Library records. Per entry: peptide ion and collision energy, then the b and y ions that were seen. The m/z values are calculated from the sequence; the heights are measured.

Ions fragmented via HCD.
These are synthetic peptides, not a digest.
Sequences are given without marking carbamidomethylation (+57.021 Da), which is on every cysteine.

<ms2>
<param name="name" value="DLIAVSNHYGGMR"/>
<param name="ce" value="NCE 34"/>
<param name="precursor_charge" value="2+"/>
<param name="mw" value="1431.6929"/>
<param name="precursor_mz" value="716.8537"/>
<mzs>175.119 229.118 342.202 360.666 363.181 413.239 417.687 420.202 461.203 510.738 512.308 546.256 583.266 602.798 720.325 834.368 921.400 1020.468 1091.505 1204.589</mzs>
<intensities>670 999 740 94 58 455 37 207 141 163 34 314 281 207 214 216 784 436 637 127</intensities>
<ann>"y1" "b2" "b3" "y6^2+" "y3" "b4" "y7^2+" "y4" "y8^2+" "y9^2+" "b5" "y10^2+" "y5" "y11^2+" "y6" "y7" "y8" "y9" "y10" "y11"</ann>
</ms2>

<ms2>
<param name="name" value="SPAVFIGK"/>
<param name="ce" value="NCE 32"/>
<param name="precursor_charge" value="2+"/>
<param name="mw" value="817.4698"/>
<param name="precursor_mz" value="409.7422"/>
<mzs>147.113 185.092 204.134 256.129 317.218 366.226 464.287 563.355 634.392</mzs>
<intensities>606 415 686 290 323 999 411 385 674</intensities>
<ann>"y1" "b2" "y2" "b3" "y3" "y7^2+" "y4" "y5" "y6"</ann>
</ms2>

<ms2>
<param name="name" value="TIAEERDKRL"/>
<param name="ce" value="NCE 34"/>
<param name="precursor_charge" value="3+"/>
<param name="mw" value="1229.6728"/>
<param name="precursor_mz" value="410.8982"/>
<mzs>132.102 215.139 288.203 344.217 408.198 408.738 416.298 473.259 508.778 531.325 565.320 815.389</mzs>
<intensities>7 94 22 62 16 262 499 53 999 24 115 3</intensities>
<ann>"y1" "b2" "y2" "y5^2+" "b7^2+" "y6^2+" "y3" "y7^2+" "y8^2+" "y4" "y9^2+" "b7"</ann>
</ms2>

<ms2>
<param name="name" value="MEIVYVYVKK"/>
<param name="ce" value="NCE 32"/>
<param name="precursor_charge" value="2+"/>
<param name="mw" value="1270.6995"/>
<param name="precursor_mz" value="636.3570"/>
<mzs>147.113 261.090 275.208 374.174 374.276 400.239 449.773 473.243 506.315 537.340 570.837 636.306 636.408 735.375 799.471 898.540 1011.624 1140.666</mzs>
<intensities>94 999 159 324 81 18 14 39 44 141 10 132 97 12 411 374 290 85</intensities>
<ann>"y1" "b2" "y2" "b3" "y3" "y6^2+" "y7^2+" "b4" "y8^2+" "y4" "y9^2+" "b5" "y5" "b6" "y6" "y7" "y8" "y9"</ann>
</ms2>

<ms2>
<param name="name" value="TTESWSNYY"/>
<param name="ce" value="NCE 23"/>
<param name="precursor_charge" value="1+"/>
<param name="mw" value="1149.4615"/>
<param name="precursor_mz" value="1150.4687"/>
<mzs>203.103 332.145 345.145 419.177 459.187 546.219 605.257 692.289 732.299 806.332 819.331 948.373 969.395</mzs>
<intensities>11 30 34 73 32 93 176 142 200 217 139 74 999</intensities>
<ann>"b2" "b3" "y2" "b4" "y3" "y4" "b5" "b6" "y5" "b7" "y6" "y7" "b8"</ann>
</ms2>

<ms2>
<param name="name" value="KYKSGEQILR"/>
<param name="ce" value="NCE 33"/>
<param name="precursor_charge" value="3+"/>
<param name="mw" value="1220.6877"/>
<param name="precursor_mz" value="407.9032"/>
<mzs>175.119 288.203 292.166 347.182 401.287 465.772 529.346 547.304 658.388 693.357 715.410 802.442</mzs>
<intensities>999 486 155 27 368 151 264 77 53 28 124 601</intensities>
<ann>"y1" "y2" "b2" "b6^2+" "y3" "y8^2+" "y4" "y9^2+" "y5" "b6" "y6" "y7"</ann>
</ms2>

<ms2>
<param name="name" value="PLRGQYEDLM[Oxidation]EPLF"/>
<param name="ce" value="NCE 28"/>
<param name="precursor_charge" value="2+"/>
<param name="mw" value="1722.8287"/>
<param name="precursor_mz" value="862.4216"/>
<mzs>166.086 211.144 279.170 367.245 376.223 424.267 480.233 505.266 536.775 552.325 610.292 652.301 674.814 715.389 723.340 765.385 779.882 844.431 880.412 959.458 1072.542 1172.518 1219.578 1348.620 1513.699 1558.757</mzs>
<intensities>30 498 194 61 999 11 87 102 102 84 251 40 568 81 546 24 244 144 9 238 208 6 218 740 9 13</intensities>
<ann>"y1" "b2" "y2" "b3" "y3" "b4" "b8^2+" "y4" "b9^2+" "b5" "b10^2+" "y5" "b11^2+" "b6" "b12^2+" "y6" "b13^2+" "b7" "y7" "b8" "b9" "y9" "b10" "b11" "y12" "b13"</ann>
</ms2>

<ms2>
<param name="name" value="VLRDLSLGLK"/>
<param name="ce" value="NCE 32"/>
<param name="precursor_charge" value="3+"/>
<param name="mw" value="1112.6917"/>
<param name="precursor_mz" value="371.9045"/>
<mzs>147.113 242.648 260.197 317.218 430.302 451.277 484.288 507.819 517.334 684.404</mzs>
<intensities>999 189 248 647 220 294 286 850 130 248</intensities>
<ann>"y1" "b4^2+" "y2" "y3" "y4" "y8^2+" "b4" "y9^2+" "y5" "b6"</ann>
</ms2>

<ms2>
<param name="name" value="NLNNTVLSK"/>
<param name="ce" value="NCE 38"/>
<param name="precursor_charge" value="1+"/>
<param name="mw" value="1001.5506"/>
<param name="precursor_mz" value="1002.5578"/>
<mzs>147.113 228.134 234.145 342.177 347.229 446.297 456.220 547.345 557.268 656.336 661.388 775.431</mzs>
<intensities>134 999 500 380 468 227 158 151 395 84 84 78</intensities>
<ann>"y1" "b2" "y2" "b3" "y3" "y4" "b4" "y5" "b5" "b6" "y6" "y7"</ann>
</ms2>

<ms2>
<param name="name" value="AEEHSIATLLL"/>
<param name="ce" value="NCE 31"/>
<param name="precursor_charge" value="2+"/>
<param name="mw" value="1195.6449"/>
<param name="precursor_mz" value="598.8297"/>
<mzs>132.102 245.186 467.188 667.305 738.342 839.389 952.473 1065.557</mzs>
<intensities>388 999 235 381 758 552 679 406</intensities>
<ann>"y1" "y2" "b4" "b6" "b7" "b8" "b9" "b10"</ann>
</ms2>

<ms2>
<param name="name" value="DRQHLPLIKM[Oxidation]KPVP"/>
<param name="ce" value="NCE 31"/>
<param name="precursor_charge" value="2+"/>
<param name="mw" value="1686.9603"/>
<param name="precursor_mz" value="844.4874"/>
<mzs>116.071 312.192 430.741 440.287 537.253 650.337 688.895 715.417 737.422 786.956 786.974 860.474 973.558 1038.638 1101.653 1248.688 1376.783</mzs>
<intensities>48 163 68 95 89 409 240 52 49 999 999 62 230 68 145 46 100</intensities>
<ann>"y1" "y3" "b7^2+" "y4" "b4" "b5" "b11^2+" "y6" "b12^2+" "b13^2+" "y13^2+" "b7" "b8" "y9" "b9" "b10" "b11"</ann>
</ms2>